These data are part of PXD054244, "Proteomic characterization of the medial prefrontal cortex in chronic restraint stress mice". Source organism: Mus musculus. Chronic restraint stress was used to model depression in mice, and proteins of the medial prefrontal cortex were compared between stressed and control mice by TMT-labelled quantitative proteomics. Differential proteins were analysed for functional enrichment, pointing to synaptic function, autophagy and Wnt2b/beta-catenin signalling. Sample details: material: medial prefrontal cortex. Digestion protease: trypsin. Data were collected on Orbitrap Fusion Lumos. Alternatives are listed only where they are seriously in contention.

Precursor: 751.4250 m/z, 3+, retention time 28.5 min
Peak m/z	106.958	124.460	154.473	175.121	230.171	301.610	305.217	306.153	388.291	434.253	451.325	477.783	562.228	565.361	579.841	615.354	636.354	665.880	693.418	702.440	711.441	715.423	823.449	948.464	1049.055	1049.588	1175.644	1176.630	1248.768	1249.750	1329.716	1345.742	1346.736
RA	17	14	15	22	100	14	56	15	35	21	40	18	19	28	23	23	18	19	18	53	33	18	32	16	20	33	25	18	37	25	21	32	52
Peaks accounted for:
| m/z | ion |
|---|---|
| 305.217 | tag ion |
| 451.325 | y1+ |
| 823.449 | y4+ |
| 565.361 | y2+ |
| 615.354 | b5++ |
| 579.841 | b4++ |
| 434.253 | b1+ |
| 665.880 | b6++ |
| 715.423 | b7++ |
Shortlist:
1) [TMTpro]-EK[TMTpro]YEATVEENK[TMTpro] (prob. 0.99)
Bonds covered: 7 of 10
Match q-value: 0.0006
Source protein: c-Myc-binding protein (Mycbp, Q9EQS3)
Species: Mus musculus